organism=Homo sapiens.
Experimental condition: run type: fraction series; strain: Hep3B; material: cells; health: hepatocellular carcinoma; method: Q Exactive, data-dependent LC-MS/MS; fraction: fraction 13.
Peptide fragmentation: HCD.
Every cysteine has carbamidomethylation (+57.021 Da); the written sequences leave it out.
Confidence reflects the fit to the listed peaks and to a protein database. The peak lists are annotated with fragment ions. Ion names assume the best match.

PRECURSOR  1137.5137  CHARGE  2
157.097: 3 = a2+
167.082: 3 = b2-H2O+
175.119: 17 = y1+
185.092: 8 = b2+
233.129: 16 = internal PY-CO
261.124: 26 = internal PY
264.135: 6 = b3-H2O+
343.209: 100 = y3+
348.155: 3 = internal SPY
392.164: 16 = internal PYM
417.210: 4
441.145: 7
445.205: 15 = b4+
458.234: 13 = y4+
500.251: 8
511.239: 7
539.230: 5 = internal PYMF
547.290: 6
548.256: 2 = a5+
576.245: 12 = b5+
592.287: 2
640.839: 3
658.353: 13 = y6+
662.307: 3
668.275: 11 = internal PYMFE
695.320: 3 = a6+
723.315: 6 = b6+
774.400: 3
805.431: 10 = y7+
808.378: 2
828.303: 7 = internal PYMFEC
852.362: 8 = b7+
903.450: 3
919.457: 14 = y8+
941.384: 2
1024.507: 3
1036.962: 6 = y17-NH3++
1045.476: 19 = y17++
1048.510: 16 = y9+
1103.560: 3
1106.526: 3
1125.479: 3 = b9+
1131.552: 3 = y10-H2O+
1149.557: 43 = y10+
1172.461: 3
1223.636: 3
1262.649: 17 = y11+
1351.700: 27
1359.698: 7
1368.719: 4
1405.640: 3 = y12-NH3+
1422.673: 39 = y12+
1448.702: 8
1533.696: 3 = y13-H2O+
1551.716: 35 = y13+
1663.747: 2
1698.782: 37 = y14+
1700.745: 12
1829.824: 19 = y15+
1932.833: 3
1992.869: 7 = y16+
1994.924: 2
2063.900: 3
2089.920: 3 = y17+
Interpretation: PSPYMFECITENFSIDPAR
Confidence: 0.99
Modifications: only the fixed ones; Elemental formula: C101H148N24O32S2; Cleavages seen: 15 of 18; Measured neutral mass: 2273.013 Da; Stretches of unproven order: P1-S2, S14-I15, P17-A18